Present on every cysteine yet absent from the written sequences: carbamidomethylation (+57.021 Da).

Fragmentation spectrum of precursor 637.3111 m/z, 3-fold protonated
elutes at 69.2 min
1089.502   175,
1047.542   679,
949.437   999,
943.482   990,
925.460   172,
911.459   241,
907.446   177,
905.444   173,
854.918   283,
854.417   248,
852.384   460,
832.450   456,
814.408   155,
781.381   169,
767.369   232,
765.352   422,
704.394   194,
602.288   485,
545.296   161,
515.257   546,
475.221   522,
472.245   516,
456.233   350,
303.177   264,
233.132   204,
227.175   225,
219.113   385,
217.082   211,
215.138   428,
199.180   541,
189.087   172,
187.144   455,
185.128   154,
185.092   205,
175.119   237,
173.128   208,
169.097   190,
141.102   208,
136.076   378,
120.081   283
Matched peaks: 175.119 y1+ +R; 303.177 y3+ +GA; 515.257 y5+ +PD; 602.288 y6+ +S; 765.352 y7+ +Y; 852.384 y8+ +S; 949.437 y9+ +P; 475.221 y9++; 215.138 b2+ +LT; 545.296 b6+; 187.144 a2+; 185.092 SP internal; 185.128 AI internal; 189.087 TS internal; 217.082 DT internal; 136.076 Imm-Y
Ranking:
* LTSTAAIDTSPSYSPDGAR (0.99)
Chemical formula: C80H128N22O32; Calculated mass: 1908.9065 Da; Bonds covered: 9 of 18; Observed mass: 1908.911 Da; Order taken from the database: L1-T2, S3-A6, I7-S10, P15-D16, G17-A18

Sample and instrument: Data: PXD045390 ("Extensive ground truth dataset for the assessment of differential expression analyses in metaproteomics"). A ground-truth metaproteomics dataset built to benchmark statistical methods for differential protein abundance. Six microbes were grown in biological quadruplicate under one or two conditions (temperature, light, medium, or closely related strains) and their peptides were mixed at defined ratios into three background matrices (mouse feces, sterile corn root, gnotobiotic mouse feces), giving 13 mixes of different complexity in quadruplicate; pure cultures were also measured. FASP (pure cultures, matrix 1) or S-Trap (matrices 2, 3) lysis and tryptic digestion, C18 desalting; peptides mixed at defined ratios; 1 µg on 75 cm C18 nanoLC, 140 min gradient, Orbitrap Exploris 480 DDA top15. Proteolysis was carried out with trypsin. The fragmentation method was HCD, and the measurements were made on Orbitrap Exploris 480.